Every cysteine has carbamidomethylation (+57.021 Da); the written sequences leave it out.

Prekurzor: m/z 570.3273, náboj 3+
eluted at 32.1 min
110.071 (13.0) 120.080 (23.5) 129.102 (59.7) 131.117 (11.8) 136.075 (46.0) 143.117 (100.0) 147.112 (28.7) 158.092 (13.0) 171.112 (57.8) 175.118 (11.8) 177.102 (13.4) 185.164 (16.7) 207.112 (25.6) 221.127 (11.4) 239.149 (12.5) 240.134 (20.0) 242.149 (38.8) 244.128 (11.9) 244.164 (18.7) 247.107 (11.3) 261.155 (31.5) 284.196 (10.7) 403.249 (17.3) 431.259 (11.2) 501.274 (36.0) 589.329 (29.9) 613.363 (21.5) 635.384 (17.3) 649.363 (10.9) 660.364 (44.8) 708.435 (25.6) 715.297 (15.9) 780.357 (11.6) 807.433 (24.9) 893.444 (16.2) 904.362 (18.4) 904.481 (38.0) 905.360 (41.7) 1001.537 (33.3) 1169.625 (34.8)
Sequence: AVIQKPAPPFAGTAVNK
Chance of being right: 99%
Elemental formula: C79H129N21O21 | Calculated mass: 1707.9672 Da | Precursor error: -4.2 ppm | Intensity explained: 65% | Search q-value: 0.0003 | Protein: thioredoxin-dependent peroxiredoxin (LOC116290923, A0A6P8HMN3) | Position in protein: 51-67 | Observed mass: 1707.960 Da
Marked peaks: 147.112 y1 +K, 261.155 y2 +N, 431.259 y4 +AV, 589.329 y6 +GT, 660.364 y7 +A, 807.433 y8 +F, 904.481 y9 +P, 1001.537 y10 +P, 501.274 y10++, 1169.625 y12 +PA, 649.363 y13++ +K, 171.112 b2 +AV, 284.196 b3 +I, 708.435 b7, 403.249 b8++ +P, 129.102 y1-H2O, 244.128 y2-NH3, 143.117 a2, 242.149 internal IQ, 120.080 Imm-F

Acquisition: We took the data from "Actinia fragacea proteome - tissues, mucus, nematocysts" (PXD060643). Sampled organism(s): Actinia fragacea. The digestion used trypsin. The measurements used Q Exactive HF as the mass spectrometer and HCD for fragmentation.